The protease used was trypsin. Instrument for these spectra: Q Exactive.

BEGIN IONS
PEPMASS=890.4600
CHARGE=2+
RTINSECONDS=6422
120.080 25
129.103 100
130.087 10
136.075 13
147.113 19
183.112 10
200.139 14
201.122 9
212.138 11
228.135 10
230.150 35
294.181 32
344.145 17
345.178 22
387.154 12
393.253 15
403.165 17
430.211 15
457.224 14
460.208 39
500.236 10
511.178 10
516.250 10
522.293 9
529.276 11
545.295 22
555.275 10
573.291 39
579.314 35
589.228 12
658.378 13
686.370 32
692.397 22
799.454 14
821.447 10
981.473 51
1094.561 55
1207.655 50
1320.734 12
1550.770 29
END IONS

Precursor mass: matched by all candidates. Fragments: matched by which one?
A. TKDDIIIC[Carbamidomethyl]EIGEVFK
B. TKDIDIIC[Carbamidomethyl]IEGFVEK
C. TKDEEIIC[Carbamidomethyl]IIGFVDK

Pick A, TKDDIIIC[Carbamidomethyl]EIGEVFK. How many b and y ions does each candidate match? 18 for A, 13 for B and 4 for C.

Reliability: 0.99
Fragment matches:
- 129.103: y1-H2O
- 1094.561: y9
- 981.473: y8
- 1207.655: y10
- 460.208: b4
- 573.291: b5
- 579.314: y5
- 230.150: b2
- 686.370: b6
- 294.181: y2
- 1550.770: y13
- 120.080: immonium F
- 692.397: y6
- 345.178: b3
- 545.295: a5
- 147.113: y1
- 403.165: IC[Carbamidomethyl]E internal
- 344.145: DDI internal
- 393.253: y3
- 799.454: b7
- 658.378: a6
- 1320.734: y11
- 212.138: b2-H2O
- 821.447: y7
- 130.087: y1-NH3
- 555.275: b5-H2O
- 516.250: IIC[Carbamidomethyl]E internal
- 522.293: y4